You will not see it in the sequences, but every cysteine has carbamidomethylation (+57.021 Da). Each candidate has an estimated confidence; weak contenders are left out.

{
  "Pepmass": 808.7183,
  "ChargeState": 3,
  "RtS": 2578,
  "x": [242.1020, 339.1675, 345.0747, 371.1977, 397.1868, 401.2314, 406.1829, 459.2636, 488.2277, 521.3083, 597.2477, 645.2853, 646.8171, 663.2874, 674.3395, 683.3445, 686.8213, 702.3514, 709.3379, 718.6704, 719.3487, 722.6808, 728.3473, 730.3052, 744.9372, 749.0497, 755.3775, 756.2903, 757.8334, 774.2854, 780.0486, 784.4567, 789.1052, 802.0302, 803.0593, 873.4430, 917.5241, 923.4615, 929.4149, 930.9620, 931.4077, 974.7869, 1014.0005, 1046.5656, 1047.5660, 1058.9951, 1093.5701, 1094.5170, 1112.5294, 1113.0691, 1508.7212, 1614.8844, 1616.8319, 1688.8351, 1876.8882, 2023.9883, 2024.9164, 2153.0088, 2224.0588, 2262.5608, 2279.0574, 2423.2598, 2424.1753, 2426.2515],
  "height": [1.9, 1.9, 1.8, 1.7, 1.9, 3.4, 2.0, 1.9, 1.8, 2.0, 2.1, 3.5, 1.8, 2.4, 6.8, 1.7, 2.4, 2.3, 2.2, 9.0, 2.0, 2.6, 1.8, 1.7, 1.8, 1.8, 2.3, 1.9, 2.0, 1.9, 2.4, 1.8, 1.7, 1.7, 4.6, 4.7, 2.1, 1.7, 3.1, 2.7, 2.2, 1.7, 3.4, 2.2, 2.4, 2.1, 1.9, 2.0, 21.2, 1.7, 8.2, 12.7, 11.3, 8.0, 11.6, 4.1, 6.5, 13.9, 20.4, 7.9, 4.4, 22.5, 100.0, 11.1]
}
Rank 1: SLAEFMGHGFTAEEEEKGVVEK - about even, 60%
Measured neutral mass: 2423.133 Da
Ion assignments: 459.2636: y_8(2+), 1046.5656: y_9, 674.3395: y_12(2+), 1688.8351: y_15, 873.4430: y_16(2+), 1876.8882: y_17, 2023.9883: y_18, 2153.0088: y_19, 2224.0588: y_20, 1112.5294: y_20(2+), 803.0593: parent-NH3(3+), 2424.1753: parent, 1047.5660: y_9 13C

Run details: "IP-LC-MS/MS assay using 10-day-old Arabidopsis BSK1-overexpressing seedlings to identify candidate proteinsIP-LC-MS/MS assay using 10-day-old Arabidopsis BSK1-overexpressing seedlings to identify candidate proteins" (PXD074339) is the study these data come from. The material is from Arabidopsis thaliana. Digest: trypsin. For these measurements the instrument was timsTOF Pro and fragmentation was done by CID.